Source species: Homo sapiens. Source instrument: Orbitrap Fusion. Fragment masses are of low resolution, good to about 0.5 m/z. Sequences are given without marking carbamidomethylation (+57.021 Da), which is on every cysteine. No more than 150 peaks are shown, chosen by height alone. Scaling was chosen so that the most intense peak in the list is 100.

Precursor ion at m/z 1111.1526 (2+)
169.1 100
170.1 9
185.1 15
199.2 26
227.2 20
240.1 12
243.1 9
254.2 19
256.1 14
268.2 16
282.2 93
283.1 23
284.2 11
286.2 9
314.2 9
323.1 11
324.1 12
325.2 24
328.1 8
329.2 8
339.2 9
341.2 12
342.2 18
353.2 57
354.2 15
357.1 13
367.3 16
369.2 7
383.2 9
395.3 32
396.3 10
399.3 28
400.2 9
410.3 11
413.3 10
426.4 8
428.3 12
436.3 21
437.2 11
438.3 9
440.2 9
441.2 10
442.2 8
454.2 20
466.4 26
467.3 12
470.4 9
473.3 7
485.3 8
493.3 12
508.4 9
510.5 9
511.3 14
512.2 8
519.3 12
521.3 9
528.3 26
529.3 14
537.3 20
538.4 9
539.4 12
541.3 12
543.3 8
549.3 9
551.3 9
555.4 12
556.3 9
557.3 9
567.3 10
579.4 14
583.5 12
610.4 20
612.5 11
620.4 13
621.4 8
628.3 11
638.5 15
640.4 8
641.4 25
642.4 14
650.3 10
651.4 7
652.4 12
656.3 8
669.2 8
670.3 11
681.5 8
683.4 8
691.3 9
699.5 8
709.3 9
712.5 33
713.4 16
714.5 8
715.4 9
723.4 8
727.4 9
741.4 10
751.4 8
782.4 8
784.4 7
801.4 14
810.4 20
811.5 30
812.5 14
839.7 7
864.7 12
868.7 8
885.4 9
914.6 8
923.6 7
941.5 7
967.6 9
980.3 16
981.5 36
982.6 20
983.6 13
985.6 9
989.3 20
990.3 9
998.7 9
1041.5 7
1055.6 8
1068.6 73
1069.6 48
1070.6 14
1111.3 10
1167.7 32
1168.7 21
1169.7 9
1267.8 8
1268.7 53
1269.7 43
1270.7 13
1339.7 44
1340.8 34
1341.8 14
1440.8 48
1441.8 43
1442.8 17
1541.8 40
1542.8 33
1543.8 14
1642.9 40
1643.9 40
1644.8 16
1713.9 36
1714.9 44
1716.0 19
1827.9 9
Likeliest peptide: IIPAIATTTATVSGLVALEMIK[+8.0142]
Est. probability: 99%
Modified residues: a heavy SILAC label on K22
Elemental formula: C94[13C]6H177N21[15N]2O30S
Theoretical neutral mass: 2220.2894 Da
Protein match: Ubiquitin-like modifier-activating enzyme 6 (UBA6, A0AVT1)
Measured neutral mass: 2220.291 Da
Stretches of unproven order: G14-L15, I21-K22
Fragment annotation: 1068.6 y10, 1268.7 y12, 1069.6 y10 iso1, 1440.8 y14, 1339.7 y13, 1714.9 y17 iso1, 1441.8 y14 iso1, 1269.7 y12 iso1, 1642.9 y16, 1541.8 y15, 1643.9 y16 iso1, 981.5 y9, 1713.9 y17, 1340.8 y13 iso1, 712.5 y6, 1542.8 y15 iso1, 395.3 b4, 1167.7 y11, 811.5 y7, 399.3 y3, 528.3 y4, 199.2 a2, 641.4 y5, 1168.7 y11 iso1, 982.6 y9 iso1, 227.2 b2, 713.4 y6 iso1, 268.2 y2, 367.3 a4, 579.4 b6, 812.5 y7 iso1, 511.3 y4-17, 652.4 a7, 324.1 b3, 396.3 b4 iso1, 400.2 y3 iso1, 508.4 b5, 551.3 a6